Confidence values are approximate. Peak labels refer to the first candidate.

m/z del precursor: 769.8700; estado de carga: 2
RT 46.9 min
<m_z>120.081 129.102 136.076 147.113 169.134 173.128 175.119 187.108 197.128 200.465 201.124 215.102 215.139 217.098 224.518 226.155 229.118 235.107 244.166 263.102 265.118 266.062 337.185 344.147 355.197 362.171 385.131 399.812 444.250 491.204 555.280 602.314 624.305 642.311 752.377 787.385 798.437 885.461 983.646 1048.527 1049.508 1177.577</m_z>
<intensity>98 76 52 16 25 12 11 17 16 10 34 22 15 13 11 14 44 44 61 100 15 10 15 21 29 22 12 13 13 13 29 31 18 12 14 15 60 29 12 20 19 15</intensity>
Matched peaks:
imm(F) 120.081
y1-H2O 129.102
imm(Y) 136.076
y1 147.113
int PV-CO 169.134
int DV-CO 187.108
int PV 197.128
int VE-CO 201.124
int DV 215.102
y2-H2O 226.155
int VE 229.118
a2 235.107
y2 244.166
b2 263.102
int DVE 344.147
y3-H2O 355.197
b3 362.171
y4 444.250
int PVGTAE 555.280
y6 602.314
y8 798.437
y9 885.461
y10 1048.527
y11 1177.577
Top candidate: FDVEYSPVGTAEPK
Estimated confidence: confident, 99%
Calculated mass: 1537.7300 Da
Backbone bonds with an ion: 9 of 13
Protein: Peptidyl-prolyl cis-trans isomerase (ALT_4497, A0AAN4TAQ7)
Location: 6-19
Cleavage: one end was not made by the enzyme
Order not fixed by the main ion series: F1-D2, P7-V8, G9-T10, A11-E12

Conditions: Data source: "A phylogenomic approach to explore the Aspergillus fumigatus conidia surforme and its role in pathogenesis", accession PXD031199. Sample conditions: material: conidial surface peptides (trypsin shaving); medium: potato dextrose agar. Enzymatic digestion was performed using trypsin. Instrument for these spectra: Q Exactive HF.